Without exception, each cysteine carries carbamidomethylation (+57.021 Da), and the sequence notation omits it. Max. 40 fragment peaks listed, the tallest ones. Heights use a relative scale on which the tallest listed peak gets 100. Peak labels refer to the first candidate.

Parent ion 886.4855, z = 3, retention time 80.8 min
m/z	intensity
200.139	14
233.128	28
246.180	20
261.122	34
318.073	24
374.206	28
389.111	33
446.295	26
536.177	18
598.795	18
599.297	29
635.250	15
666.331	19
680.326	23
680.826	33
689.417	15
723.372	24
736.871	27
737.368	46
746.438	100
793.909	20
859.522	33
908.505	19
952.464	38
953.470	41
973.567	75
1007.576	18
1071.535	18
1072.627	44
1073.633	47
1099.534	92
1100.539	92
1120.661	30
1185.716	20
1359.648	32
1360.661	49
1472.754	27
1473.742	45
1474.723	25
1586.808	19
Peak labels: 246.18 y(2), 446.30 y(4), 689.42 y(7), 746.44 y(8), 859.52 y(9), 973.57 y(10), 1072.63 y(11), 1185.72 y(12), 952.46 b(8), 1099.53 b(9), 598.80 b(10)++, 1359.65 b(11), 680.33 b(11)++, 736.87 b(12)++, 1071.54 a(9), 233.13 int(PY-CO), 261.12 int(PY), 374.21 int(PYL), 680.83 b(11)++ isotope, 737.37 b(12)++ isotope, 953.47 b(8) isotope, 1073.63 y(11) isotope, 1100.54 b(9) isotope, 1360.66 b(11) isotope
Ranking:
  FQTNHPNIFPYLLVNIGSGVSIVK | 99%
PTMs: none
Precursor mass error: -1.1 ppm
Matched intensity: 72%
Backbone bonds with an ion: 12 of 23
Protein match: 4'-phosphopantetheine phosphatase (Pank4, Q80YV4)
Position in protein: 179-202
Precursor neutral mass: 2656.435 Da
Order not shown by the fragments: F1-I8, S18-V20, S21-I22, V23-K24

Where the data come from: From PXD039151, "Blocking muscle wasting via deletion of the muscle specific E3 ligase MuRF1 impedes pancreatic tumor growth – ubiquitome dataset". The biological source of the sample is Mus musculus. Experimental condition: material: tibialis anterior muscle (pooled); extract: diGly (K-ε-GG) ubiquitin remnant peptide enrichment. Proteolytic enzyme: trypsin. Acquisition details: instrument Orbitrap Fusion Lumos, fragmentation HCD.